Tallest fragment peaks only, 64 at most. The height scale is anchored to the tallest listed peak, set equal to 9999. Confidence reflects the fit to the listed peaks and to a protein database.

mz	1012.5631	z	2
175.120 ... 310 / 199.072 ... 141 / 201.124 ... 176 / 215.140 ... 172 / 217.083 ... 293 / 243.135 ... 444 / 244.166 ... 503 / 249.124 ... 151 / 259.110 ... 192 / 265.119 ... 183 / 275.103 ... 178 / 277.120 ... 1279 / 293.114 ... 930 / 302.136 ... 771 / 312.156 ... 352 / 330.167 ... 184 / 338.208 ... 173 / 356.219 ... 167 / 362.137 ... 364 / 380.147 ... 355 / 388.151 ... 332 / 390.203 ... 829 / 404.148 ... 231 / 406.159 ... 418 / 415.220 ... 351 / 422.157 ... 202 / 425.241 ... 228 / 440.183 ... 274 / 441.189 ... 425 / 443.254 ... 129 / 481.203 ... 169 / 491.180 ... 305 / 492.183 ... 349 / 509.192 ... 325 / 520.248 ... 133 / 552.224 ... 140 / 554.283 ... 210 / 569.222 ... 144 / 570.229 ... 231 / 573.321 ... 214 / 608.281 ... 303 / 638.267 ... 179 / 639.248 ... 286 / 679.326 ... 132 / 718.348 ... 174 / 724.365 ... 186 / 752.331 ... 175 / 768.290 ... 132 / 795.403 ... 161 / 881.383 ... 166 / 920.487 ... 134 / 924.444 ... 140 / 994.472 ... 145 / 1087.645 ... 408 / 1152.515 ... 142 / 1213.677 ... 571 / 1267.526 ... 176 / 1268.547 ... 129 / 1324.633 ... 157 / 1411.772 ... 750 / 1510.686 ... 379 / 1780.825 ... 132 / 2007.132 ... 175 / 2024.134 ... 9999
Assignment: SLADLLPTPPVPVPVHESR
Reliability: probable, 90%
Modified residues: none | Molecular formula: C92H150N24O27 | Calculated mass: 2023.1102 Da | Precursor mass error: +0.7 ppm | Share of listed intensity explained: 45% | Bond coverage: 6 of 18 | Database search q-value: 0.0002 | Protein: DUF8083 domain-containing protein (SRIMR7_21115, A0ABY3Z561) | Position in protein: 51-69 | Neutral mass: 2023.112 Da | Order not fixed by the main ion series: S1-L2, A3-L6, P7-T8, P9-V11, P12-V13, P14-S18
Fragment assignments: 175.120 (y1); 724.365 (y6); 920.487 (y8); 1213.677 (y11); 1411.772 (y13); 201.124 (b2); 244.166 (a3); 2024.134 (precursor)

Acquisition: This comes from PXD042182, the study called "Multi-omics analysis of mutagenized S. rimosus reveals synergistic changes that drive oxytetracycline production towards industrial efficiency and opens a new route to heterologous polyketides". Organism: Streptomyces rimosus subsp. rimosus. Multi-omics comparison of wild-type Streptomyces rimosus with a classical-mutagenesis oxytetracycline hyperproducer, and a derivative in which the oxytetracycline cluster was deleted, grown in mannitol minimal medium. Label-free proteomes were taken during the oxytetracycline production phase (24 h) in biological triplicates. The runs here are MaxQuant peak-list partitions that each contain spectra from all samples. The sample: material: cells. The proteins had been digested by trypsin. The spectra were recorded on Q Exactive HF. The peak lists were processed by MaxQuant, which moves fragments of known charge to their 1+ m/z.